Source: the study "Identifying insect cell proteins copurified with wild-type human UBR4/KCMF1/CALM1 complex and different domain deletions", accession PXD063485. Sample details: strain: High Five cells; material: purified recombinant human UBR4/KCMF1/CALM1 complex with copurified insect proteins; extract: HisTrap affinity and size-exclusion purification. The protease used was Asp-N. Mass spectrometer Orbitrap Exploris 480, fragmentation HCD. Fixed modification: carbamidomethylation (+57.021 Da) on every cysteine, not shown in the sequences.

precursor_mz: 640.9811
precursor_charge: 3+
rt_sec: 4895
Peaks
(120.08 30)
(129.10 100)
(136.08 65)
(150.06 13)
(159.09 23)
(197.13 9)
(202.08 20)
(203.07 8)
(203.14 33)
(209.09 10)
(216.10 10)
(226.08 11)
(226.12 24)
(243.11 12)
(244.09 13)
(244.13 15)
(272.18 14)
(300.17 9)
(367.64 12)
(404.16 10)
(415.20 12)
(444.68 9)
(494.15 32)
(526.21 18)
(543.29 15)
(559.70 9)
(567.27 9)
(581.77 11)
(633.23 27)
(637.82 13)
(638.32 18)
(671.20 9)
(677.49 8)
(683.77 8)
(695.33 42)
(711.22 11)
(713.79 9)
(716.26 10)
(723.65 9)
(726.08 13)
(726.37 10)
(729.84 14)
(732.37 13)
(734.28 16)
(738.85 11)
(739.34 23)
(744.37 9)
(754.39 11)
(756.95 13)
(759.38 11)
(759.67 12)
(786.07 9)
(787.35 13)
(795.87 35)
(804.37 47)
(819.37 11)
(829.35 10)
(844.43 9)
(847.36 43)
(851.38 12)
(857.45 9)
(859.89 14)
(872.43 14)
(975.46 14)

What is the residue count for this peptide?
16 amino acid residues.

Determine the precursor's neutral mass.
Applying (m/z − 1.00728) × 3 yields 1919.921 Da.

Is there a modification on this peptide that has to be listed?
No reportable modification.

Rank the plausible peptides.
DKCNDTIKWLDSNQLA, probable, 90%

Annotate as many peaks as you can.
b_7 (847.36), b_11(2+) (695.33), b_13(2+) (795.87), y_2 (203.14), b_5 (633.23), b_2-18 (226.12), immonium W (159.09), b_10(2+) M+1 (638.32), b_6 (734.28), int. KWLD (543.29), b_2 (244.13), b_12-18(2+) (729.84), b_8 (975.46), b_14(2+) (859.89), b_10(2+) (637.82), b_13-17(2+) (787.35), int. WLD (415.20), b_14-17(2+) (851.38), b_6(2+) (367.64), b_12(2+) (738.85), y_13(2+) (759.38), a_7 (819.37), b_3 (404.16), b_7-18 (829.35), b_6-18 (716.26)

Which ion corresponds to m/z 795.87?
That peak, m/z 795.87, is b_13(2+): the first 13 residues (DKCNDTIKWLDSN), charge 2+.

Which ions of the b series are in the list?
b2, b3, b5, b6, b7, b8, b10, b11, b12, b13 and b14.

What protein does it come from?
Heat shock 70 kDa protein cognate 4 (LOC113506423, A0A7E5WY23), residues 574 to 589; number of other genes with the same peptide: 2.

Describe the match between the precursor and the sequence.
The theoretical value, m/z 640.9755, yields a relative error of +8.7 ppm.